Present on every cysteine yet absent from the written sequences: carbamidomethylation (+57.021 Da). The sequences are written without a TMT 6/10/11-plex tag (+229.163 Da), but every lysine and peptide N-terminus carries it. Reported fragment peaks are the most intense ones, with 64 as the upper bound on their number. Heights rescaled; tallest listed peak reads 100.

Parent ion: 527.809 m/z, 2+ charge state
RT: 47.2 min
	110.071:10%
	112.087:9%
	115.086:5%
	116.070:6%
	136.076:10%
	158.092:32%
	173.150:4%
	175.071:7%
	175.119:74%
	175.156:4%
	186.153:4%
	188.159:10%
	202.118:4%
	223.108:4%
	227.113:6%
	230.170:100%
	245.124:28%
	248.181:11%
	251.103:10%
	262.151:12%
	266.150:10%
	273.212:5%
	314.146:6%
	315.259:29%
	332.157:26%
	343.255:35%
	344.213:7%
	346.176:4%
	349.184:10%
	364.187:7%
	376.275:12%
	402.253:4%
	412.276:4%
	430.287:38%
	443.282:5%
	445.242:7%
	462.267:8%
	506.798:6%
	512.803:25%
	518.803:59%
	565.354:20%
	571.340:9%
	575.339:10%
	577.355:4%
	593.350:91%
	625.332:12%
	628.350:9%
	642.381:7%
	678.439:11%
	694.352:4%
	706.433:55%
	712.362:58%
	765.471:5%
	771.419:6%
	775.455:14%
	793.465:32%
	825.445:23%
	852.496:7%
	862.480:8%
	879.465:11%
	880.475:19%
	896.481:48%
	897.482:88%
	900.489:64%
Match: LSYLSSR
Estimated confidence: high, 99%
Molecular formula: C44[13C]4H80N11[15N]O14
Bond coverage: 6 of 6
Order not shown by the fragments: none
Interpreted peaks: immonium R-NH3 (112.087), immonium Y (136.076), y1-NH3 (158.092), internal-SS (175.071), y1 (175.119), internal-SY-CO (223.108), cleaved tag (230.170), y2-NH3 (245.124), internal-SY (251.103), y2 (262.151), a1 (315.259), y3-NH3 (332.157), b1 (343.255), internal-SYL-H2O (346.176), y3 (349.184), internal-SYL (364.187), b2-H2O (412.276), b2 (430.287), y4-NH3 (445.242), y4 (462.267), precursor-H2O^2+ (518.803), a3 (565.354), b3-H2O (575.339), b3 (593.350), y5 (625.332), a4 (678.439), y6-H2O (694.352), b4 (706.433), y6 (712.362), a5 (765.471), b5-H2O (775.455), b5 (793.465), b6-H2O (862.480)

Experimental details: The study's record names Homo sapiens and Mus musculus. Sample conditions: method: TMT isobaric labelling, high pH reversed-phase fractionation, nanoLC-MS/MS DDA; fraction: fraction 3. Peptides were produced with trypsin as the protease. How were the ions fragmented? By HCD.